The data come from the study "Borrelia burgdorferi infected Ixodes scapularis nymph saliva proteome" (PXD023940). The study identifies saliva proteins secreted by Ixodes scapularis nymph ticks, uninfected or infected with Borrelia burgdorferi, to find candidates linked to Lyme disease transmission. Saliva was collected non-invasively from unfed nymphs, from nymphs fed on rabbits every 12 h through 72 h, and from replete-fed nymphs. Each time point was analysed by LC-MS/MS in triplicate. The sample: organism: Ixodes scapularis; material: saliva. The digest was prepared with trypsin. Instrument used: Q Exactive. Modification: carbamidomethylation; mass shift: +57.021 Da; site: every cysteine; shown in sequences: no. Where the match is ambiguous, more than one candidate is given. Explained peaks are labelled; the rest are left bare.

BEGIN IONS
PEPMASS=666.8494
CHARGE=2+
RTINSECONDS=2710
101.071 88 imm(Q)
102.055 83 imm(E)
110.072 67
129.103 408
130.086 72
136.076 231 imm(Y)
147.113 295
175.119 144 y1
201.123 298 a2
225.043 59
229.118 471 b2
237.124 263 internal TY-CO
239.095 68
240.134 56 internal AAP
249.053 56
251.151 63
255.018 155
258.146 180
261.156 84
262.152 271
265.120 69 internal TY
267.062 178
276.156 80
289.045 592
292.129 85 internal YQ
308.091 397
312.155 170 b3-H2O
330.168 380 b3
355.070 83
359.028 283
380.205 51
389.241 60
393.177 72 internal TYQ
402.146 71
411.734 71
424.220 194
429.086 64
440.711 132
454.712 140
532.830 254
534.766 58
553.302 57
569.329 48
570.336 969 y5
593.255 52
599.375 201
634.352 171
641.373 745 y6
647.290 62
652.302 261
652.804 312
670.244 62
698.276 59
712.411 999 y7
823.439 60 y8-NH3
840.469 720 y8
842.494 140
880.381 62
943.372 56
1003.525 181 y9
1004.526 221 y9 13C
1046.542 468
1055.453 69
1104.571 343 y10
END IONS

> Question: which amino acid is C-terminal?
R, that is, arginine.

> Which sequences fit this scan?
1. VETYQAAPAVQR, probability 0.99

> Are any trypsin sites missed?
No site was missed.

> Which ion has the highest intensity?
The peak at m/z 712.411 is the ion y7, which here means the last 7 residues (AAPAVQR), charge 1+.

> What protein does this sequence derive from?
Secreted salivary gland peptide, putative (8041220, B7QH86, Ixodes scapularis), residues 207 to 218.

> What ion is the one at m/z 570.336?
mz=570.336; ion=y5; description=the last 5 residues (PAVQR), charge 1+